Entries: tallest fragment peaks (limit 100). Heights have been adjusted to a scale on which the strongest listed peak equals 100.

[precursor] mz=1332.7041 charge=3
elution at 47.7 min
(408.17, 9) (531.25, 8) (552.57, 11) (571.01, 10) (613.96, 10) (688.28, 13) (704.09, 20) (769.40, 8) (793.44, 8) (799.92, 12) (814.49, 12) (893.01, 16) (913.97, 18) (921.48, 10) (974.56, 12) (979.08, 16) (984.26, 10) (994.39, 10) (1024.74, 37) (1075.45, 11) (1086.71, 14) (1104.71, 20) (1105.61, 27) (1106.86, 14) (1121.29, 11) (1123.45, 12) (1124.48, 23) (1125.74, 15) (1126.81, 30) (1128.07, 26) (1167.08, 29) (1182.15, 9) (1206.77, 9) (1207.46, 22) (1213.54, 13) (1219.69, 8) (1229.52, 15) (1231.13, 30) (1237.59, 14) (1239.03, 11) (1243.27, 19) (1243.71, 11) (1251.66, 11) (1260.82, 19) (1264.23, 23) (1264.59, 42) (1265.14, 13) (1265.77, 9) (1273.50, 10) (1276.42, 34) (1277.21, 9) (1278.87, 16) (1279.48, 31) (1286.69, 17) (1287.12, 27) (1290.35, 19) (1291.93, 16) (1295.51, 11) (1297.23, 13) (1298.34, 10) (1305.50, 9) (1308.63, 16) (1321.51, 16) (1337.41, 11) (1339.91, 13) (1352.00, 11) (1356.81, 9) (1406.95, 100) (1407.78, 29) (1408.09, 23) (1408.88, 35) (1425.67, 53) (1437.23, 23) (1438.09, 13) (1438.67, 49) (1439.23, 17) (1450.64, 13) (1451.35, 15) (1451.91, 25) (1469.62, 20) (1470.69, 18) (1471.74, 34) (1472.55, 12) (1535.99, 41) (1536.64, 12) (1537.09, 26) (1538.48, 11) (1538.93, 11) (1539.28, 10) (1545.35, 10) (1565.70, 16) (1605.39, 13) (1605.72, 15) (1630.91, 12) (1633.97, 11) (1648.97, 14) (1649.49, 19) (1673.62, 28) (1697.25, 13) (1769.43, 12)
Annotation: 814.49: y7 | 1024.74: y9 | 1125.74: y10 | 1406.95: y13 | 1535.99: y14 | 1648.97: y15 | 1264.59: y23^2 | 1231.13: b23^2 | 1104.71: b11-H2O | 1451.91: b14-H2O | 1407.78: y13 M+1
Likeliest peptide: VILVNSNPATIMTDPEMADATYIEPIATPILEQIIAK
How sure: probable
Mods: none
Monoisotopic mass: 3995.0887 Da
Matched intensity: 20%
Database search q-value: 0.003
Protein match: Carbamoyl phosphate synthase large chain (carB, B7GPW2)
Location: 44-80

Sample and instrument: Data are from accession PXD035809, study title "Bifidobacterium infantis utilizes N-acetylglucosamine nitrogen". The study covers Bifidobacterium longum subsp. infantis and Bifidobacterium longum subsp. infantis ATCC 15697 = JCM 1222 = DSM 20088. The study tests whether Bifidobacterium longum subsp. infantis can use the nitrogen in N-acetylglucosamine (NAG), an amino sugar residue of human milk oligosaccharides, as a nitrogen source. The type strain was grown in modified MRS with complex nitrogen, L-cysteine only, or L-cysteine plus NAG, in triplicate. Some cultures carried 15N-labeled NAG or 15N-labeled L-cysteine so that incorporation into the proteome could be tracked and compared. Recorded for this sample: strain: ATCC 15697 (UMA 272); material: cells; medium: modified MRS with L-cysteine 0.03% only; time: mid-exponential phase. Enzymatic digestion was performed using trypsin. Instrument used: Orbitrap Fusion. The fragment scans are low resolution (about ±0.5 m/z).